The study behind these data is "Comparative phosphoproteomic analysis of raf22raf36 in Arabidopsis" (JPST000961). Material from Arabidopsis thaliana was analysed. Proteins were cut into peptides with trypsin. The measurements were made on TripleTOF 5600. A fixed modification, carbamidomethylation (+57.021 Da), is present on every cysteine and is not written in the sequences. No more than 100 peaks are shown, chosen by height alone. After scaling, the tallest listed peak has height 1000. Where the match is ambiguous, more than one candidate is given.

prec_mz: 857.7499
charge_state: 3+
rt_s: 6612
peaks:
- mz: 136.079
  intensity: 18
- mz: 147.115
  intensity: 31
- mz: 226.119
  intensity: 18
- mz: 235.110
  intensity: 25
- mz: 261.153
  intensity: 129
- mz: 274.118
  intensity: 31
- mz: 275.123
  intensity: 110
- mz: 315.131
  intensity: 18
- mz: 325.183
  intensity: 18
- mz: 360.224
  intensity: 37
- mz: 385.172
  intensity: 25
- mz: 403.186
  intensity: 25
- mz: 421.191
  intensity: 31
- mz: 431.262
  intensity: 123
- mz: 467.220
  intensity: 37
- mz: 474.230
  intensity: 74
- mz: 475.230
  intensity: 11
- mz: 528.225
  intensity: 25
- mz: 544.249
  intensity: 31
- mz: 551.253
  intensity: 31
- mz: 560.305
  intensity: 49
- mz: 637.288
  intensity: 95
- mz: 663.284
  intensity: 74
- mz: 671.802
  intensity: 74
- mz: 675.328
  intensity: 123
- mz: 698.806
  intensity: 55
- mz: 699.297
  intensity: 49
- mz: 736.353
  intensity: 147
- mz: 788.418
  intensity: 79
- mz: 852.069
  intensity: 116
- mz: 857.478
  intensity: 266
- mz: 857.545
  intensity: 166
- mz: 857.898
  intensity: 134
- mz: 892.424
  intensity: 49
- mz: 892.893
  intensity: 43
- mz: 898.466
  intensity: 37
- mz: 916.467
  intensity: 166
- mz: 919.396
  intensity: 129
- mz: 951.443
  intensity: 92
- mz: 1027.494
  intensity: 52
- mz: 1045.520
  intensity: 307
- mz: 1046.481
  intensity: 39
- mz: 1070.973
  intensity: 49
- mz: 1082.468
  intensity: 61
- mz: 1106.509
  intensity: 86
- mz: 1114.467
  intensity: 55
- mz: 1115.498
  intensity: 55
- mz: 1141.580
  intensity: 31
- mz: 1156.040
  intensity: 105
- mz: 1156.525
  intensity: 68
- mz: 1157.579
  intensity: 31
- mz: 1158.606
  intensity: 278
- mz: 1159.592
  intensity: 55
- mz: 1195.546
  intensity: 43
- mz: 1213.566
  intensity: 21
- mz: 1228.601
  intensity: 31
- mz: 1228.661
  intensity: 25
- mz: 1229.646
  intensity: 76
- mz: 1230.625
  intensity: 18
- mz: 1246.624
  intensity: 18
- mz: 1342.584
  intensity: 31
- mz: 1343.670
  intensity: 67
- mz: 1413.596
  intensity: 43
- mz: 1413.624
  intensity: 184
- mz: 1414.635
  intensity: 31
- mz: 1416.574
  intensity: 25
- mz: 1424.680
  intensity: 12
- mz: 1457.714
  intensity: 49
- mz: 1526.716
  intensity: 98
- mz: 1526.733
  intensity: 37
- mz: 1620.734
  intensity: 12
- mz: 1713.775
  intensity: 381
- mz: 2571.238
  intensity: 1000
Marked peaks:
  147.115 y1
  261.153 y2
  360.224 y3
  431.262 y4
  560.305 y5
  675.328 y6
  788.418 y7
  916.467 y8
  1045.520 y9
  1158.606 y10
  1229.646 y11
  1343.670 y12
  1457.714 y13
  275.123 b2
  403.186 b3
  474.230 b4
  637.288 b5
  736.353 b6
  951.443 b8
  1342.584 b11
  671.802 b11 2+
  1413.624 b12
  1526.716 b13
  892.424 b15 2+
  1070.973 b18 2+
  1106.509 b19 2+
  1156.040 b20 2+
  898.466 y8-H2O
  1027.494 y9-H2O
  1141.580 y10-NH3
  385.172 b3-H2O
  467.220 b8-H2O 2+
  663.284 b11-NH3 2+
  698.806 b12-NH3 2+
  852.069 precursor-NH3 3+
  2571.238 precursor
  235.110 internal-AY
  475.230 b4 isotope
  699.297 b12-NH3 2+ isotope
  1156.525 b20 2+ isotope
  1159.592 y10 isotope
  1414.635 b12 isotope
ID: HHQAYVTNYNNALEQLDQ[Deamidated]AVNK [good]
Calculated monoisotopic mass: 2570.2150 Da; Share of listed intensity explained: 70%; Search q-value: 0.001; Measured neutral mass: 2570.228 Da; Residues whose order the peaks leave open: T7-N8